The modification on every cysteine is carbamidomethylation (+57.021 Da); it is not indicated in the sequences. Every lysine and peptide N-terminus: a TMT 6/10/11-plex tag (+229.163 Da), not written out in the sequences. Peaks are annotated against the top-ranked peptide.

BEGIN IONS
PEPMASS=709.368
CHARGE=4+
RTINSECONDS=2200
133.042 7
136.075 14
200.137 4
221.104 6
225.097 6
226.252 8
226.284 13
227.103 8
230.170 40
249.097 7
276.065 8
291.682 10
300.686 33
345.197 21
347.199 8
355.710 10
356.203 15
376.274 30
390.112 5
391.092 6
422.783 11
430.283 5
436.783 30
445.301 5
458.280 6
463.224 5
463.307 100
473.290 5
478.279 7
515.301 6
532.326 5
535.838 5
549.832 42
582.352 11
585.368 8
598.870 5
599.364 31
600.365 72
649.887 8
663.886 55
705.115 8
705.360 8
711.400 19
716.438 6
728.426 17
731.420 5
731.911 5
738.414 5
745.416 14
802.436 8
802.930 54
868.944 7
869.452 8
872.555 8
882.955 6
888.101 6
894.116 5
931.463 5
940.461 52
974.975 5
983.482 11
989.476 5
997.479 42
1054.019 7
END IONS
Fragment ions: 376.274 [y1], 463.307 [y2], 600.365 [y3], 300.686 [y3^2+], 728.426 [y4], 478.279 [y6^2+], 345.197 [b1], 458.280 [b2], 515.301 [b3], 872.555 [b4], 436.783 [b4^2+], 549.832 [b6^2+], 599.364 [b7^2+], 663.886 [b8^2+], 745.416 [b9^2+], 802.930 [b10^2+], 940.461 [b12^2+], 997.479 [b13^2+], 1054.019 [b14^2+], 582.352 [y3-18], 291.682 [y3-18^2+], 711.400 [y4-17], 355.710 [y4-18^2+], 356.203 [y4-17^2+], 430.283 [a2], 705.115 [p-17^4+], 225.097 [int. HS], 227.103 [int. PE], 276.065 [int. DC], 391.092 [int. DCD], 133.042 [imm C(cam)], 136.075 [imm Y], 230.170 [cleaved tag], 705.360 [p-17^4+ isotope]
What it could be:
1) DIGKPEVEYDCDNLQHSK (confidence 99%)
Modifications: only the fixed ones; Elemental formula: C114[13C]12H199N28[15N]3O40S; Theoretical neutral mass: 2833.4525 Da; Explained intensity: 80%; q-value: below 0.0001; Organism: Homo sapiens

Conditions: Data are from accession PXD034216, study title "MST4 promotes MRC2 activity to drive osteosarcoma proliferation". The sample was taken from Homo sapiens. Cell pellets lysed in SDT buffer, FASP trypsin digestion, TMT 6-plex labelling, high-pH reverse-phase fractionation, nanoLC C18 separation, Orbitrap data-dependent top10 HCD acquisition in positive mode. The sample: strain: SaOS-2; material: osteosarcoma cells; tmt mix: MST4 overexpression and empty vector control, three replicates each. Digestion: trypsin. Instrument used: Orbitrap Fusion. Fragmentation used: HCD.